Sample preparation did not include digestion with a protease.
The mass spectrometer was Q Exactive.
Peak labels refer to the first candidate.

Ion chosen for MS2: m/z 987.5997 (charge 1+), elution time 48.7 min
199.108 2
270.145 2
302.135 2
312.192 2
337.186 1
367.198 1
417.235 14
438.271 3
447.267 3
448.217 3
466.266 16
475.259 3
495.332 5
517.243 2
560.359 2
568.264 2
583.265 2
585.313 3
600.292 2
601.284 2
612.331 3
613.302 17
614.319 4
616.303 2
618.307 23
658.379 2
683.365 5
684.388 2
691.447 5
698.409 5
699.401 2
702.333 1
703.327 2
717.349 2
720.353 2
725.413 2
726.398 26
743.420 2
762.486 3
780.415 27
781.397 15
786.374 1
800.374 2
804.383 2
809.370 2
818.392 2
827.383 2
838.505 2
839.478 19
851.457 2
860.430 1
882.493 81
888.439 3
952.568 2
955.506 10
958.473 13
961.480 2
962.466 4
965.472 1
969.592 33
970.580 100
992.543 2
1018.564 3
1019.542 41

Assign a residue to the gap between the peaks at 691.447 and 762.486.
The two peaks differ by 71.039; this matches alanine (A), residue mass 71.037.

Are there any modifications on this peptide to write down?
Modifications to report: none.

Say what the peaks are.
495.332: y4 | 691.447: y6 +PV | 762.486: y7 +A | 743.420: b7 | 475.259: b5-18 | 612.331: b6-18 | 613.302: b6-17 | 725.413: b7-18 | 726.398: b7-17 | 838.505: b8-18 | 839.478: b8-17 | 969.592: precursor-18 | 970.580: precursor-17 | 560.359: PVHIL internal

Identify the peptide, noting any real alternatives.
#1 QPAPVHILL, 0.99

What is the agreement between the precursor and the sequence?
A theoretical m/z of 987.5986 puts the error at +1.1 ppm.